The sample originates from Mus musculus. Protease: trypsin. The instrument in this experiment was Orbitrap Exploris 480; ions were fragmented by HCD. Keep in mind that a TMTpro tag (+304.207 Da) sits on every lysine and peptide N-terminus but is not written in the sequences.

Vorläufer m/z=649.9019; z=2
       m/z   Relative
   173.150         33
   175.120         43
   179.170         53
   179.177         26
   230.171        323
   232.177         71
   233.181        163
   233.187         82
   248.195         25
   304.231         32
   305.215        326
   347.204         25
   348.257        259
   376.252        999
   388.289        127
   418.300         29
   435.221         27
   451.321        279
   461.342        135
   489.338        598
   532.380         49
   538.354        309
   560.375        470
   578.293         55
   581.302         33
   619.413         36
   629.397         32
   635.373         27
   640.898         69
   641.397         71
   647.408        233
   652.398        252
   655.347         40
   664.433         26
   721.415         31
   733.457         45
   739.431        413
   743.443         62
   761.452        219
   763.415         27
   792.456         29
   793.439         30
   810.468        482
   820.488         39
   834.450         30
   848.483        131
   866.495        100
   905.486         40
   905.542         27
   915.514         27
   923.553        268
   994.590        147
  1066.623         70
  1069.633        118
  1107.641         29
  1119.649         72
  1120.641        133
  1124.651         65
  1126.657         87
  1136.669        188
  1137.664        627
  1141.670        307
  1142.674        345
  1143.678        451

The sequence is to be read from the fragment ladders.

The precursor's neutral mass is 1297.789 Da, given m/z 649.9019 and charge 2+.

y series, read from the C-terminus, starting from water plus a proton (19.018):
y1 451.321: +432.303 = K(+304.21)
y2 538.354: +87.033 = S
y3 652.398: +114.044 = N
y4 739.431: +87.033 = S
y5 810.468: +71.037 = A
y6 923.553: +113.085 = L/I
Subtract the last y ion from the whole peptide (MH+): 375.24 = A with the terminal +304.21

From a start of one proton (1.007), the b ions read from the N-terminal end:
b1 376.252: +375.245 = A with the terminal +304.21
b2 489.338: +113.086 = L/I
b3 560.375: +71.037 = A
b4 647.408: +87.033 = S
b5 761.452: +114.044 = N
b6 848.483: +87.031 = S
From: last b ion; to: whole peptide (MH+ - H2O); difference: 432.30 = K(+304.21)

The peptide AIASNSK is the match, with a theoretical mass of 1297.785 Da. Telling L from I takes more than these masses.

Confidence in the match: 0.99
Fragment assignments:
| m/z | ion |
|---|---|
| 305.22 | intact tag |
| 348.26 | a1 |
| 376.25 | b1 |
| 451.32 | y1 |
| 461.34 | a2 |
| 489.34 | b2 |
| 532.38 | a3 |
| 538.35 | y2 |
| 560.38 | b3 |
| 619.41 | a4 |
| 629.40 | b4-H2O |
| 635.37 | y3-NH3 |
| 640.90 | parent-H2O++ |
| 641.40 | parent-H2O++ iso1 |
| 647.41 | b4 |
| 652.40 | y3 |
| 721.42 | y4-H2O |
| 733.46 | a5 |
| 739.43 | y4 |
| 743.44 | b5-H2O |
| 761.45 | b5 |
| 792.46 | y5-H2O |
| 793.44 | y5-NH3 |
| 810.47 | y5 |
| 820.49 | a6 |
| 848.48 | b6 |
| 905.54 | y6-H2O |
| 923.55 | y6 |